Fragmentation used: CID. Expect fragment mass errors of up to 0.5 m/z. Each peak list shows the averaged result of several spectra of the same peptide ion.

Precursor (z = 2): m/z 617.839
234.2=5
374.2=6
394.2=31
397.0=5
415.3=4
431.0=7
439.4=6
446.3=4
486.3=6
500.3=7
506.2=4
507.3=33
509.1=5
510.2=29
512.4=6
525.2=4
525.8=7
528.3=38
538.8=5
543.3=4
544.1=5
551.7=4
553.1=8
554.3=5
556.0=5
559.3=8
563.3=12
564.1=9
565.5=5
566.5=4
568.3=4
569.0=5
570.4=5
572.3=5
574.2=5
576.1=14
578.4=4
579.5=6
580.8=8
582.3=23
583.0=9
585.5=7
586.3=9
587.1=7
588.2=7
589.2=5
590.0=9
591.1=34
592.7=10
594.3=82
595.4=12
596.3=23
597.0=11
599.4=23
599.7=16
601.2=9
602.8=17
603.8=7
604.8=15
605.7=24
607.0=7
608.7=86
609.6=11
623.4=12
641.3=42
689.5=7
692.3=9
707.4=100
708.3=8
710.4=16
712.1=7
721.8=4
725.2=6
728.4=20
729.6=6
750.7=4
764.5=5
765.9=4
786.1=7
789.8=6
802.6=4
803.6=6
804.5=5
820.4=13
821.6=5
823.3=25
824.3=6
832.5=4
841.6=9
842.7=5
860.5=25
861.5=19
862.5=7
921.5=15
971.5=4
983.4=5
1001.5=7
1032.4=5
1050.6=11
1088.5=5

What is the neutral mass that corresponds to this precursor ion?
1233.663 Da, from (m/z − 1.00728) × 2.

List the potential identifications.
ALETLLSIC(cam)SK [0.99]

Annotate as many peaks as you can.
[(234.2, "y2"), (394.2, "y3"), (507.3, "y4"), (594.3, "y5"), (707.4, "y6"), (820.4, "y7"), (921.5, "y8"), (1050.6, "y9"), (582.3, "y10^2+"), (415.3, "b4"), (528.3, "b5"), (641.3, "b6"), (728.4, "b7"), (841.6, "b8"), (1001.5, "b9"), (1088.5, "b10"), (510.2, "b5-18"), (623.4, "b6-18"), (710.4, "b7-18"), (500.3, "a5"), (608.7, "parent-18^2+"), (595.4, "y5 iso1"), (708.3, "y6 iso1"), (729.6, "b7 iso1"), (821.6, "y7 iso1"), (842.7, "b8 iso1")]

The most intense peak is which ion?
m/z 707.4 = y6; the last 6 residues (LSICSK), charge 1+.

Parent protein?
Uncharacterized protein C4F10.09c (SPAC4F10.09c, O36021), residues 121 to 131.

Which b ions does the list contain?
b4, b5, b6, b7, b8, b9 and b10.